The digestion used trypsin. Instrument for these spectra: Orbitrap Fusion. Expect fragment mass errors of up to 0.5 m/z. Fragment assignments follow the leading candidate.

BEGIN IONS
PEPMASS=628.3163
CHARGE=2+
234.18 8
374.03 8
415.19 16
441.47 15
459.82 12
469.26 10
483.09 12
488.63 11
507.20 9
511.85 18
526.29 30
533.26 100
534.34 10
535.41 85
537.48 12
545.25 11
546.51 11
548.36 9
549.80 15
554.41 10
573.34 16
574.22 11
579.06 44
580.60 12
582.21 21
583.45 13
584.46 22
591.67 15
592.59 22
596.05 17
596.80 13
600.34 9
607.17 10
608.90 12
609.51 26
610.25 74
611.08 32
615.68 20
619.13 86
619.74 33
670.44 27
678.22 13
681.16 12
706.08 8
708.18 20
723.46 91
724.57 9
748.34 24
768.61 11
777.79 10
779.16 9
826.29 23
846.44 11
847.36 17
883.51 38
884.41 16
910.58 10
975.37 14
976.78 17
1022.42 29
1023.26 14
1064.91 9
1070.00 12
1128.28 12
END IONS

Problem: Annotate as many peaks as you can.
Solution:
234.18,y2 +SK
533.26,y5 +PAM
670.44,y6 +H
826.29,y8 +GV
883.51,y9 +G
535.41,y10++ +W
579.06,y11++ +S
723.46,b7
1022.42,b10 +PAM
469.26,b5-H2O
619.13,p-H2O++
534.34,y5 13C
724.57,b7 13C
884.41,y9 13C
1023.26,b10 13C

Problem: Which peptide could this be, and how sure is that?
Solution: VSWGGVHPAMSK (99%)

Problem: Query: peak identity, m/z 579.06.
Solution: The identity of the m/z 579.06 peak is y11++: the last 11 residues (SWGGVHPAMSK), charge 2+.